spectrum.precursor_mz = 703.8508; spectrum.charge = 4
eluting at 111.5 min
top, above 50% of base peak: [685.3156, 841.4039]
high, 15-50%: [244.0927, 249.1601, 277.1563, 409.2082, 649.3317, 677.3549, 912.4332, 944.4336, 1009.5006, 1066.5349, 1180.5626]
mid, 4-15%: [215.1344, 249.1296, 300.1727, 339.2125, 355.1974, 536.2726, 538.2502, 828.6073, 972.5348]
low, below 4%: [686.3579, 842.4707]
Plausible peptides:
* LYTDAINEAQTILWNGPAGVFEFDK | 0.90
PTMs: none; Precursor mass error: -0.5 ppm; Matched intensity: 81%; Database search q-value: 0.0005; Source protein: Phosphoglycerate kinase (SMACR_03048, A0A8S8ZW14); Residues: 323-347; Taxon: Sordaria macrospora; Measured neutral mass: 2811.374 Da; Order taken from the database: L1-Y2, T3-I6, N7-W14, G19-V20, F23-K25
Explained peaks: y5 at 685.3156, y7 at 841.4039, y10 at 1066.5349, a2 at 249.1601, y3 at 409.2082, y9 at 1009.5006, y11 at 1180.5626, b2 at 277.1563, b6 at 677.3549, y8 at 912.4332, NE internal at 244.0927, y4 at 538.2502, LW internal at 300.1727

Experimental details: Sample: Sordaria macrospora. Recorded for this sample: strain: R19027 (wild type); genotype: wild type; genome: PRJNA391581; material: mycelium; time: 7 days; medium: BMM liquid medium; method: trypsin digestion, pH 8. Enzymatic digestion was performed using trypsin.